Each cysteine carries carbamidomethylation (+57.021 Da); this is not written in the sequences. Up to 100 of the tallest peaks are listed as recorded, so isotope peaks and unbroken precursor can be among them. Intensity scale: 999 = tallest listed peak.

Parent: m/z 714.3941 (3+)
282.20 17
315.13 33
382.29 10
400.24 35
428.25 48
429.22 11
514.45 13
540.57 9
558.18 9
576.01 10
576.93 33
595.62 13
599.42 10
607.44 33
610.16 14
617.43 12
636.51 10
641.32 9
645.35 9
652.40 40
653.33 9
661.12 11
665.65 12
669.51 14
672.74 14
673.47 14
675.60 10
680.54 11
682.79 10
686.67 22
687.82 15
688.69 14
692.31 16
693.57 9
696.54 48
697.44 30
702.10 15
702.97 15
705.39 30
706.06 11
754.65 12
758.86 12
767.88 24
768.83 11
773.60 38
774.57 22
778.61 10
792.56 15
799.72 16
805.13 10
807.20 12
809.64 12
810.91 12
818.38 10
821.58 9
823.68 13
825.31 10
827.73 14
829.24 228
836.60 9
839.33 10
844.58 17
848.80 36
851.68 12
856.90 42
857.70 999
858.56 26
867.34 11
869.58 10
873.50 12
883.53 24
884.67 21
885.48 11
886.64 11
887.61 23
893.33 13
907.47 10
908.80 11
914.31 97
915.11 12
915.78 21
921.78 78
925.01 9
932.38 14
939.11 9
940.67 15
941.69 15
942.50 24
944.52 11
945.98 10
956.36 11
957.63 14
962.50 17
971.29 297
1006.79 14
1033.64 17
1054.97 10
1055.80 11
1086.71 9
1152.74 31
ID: SLNIPTIIHESDLTPGLANK(+8.01), probability 65%; anything else, probability 35%
Interpreted peaks: 315.13 -> b3; 400.24 -> a4; 428.25 -> b4; 429.22 -> b4 13C; 576.93 -> y11^2; 607.44 -> y6; 767.88 -> b14^2; 857.70 -> y16^2; 914.31 -> y17^2; 971.29 -> y18^2; 1152.74 -> y11

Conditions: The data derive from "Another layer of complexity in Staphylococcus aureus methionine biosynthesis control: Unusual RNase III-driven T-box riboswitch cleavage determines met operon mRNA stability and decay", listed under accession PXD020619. organism=Staphylococcus aureus subsp. aureus str. Newman. The sample was digested using trypsin. Fragmentation | CID. MS2 resolution: low (0.5 m/z tolerance).